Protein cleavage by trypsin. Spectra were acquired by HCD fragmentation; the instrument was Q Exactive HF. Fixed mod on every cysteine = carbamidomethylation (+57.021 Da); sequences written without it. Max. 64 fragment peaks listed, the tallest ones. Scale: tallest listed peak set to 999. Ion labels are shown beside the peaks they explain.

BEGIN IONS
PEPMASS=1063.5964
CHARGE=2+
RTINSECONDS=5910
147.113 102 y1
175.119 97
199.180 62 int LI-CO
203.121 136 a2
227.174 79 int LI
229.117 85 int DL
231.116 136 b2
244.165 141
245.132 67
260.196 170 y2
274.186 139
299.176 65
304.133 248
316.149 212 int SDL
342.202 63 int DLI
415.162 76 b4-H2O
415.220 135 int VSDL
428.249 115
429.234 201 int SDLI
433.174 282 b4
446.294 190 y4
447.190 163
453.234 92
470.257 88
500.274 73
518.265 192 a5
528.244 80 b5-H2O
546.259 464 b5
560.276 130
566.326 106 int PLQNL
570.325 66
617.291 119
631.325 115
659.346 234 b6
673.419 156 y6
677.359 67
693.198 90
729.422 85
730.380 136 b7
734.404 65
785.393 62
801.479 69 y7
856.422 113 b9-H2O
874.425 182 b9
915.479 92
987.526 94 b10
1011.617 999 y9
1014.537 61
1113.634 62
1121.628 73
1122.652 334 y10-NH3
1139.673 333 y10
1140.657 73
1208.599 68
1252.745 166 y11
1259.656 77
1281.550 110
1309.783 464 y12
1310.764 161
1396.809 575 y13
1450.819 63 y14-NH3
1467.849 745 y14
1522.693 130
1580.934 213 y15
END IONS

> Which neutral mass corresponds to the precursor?
2125.178 Da, found by subtracting 1.00728 from the m/z and multiplying the difference by 2.

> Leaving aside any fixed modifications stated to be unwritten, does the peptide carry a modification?
No modification to report.

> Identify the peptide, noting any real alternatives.
MVSDLIASGIQPLQNLSVLK
Conf.: 0.99

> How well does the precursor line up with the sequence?
Theoretical m/z 1063.5981; mass error -1.6 ppm.

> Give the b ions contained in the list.
b2, b4, b5, b6, b7, b9 and b10.

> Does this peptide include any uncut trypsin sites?
There are none.

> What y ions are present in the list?
y1, y2, y4, y6, y7, y9, y10, y11, y12, y13, y14 and y15.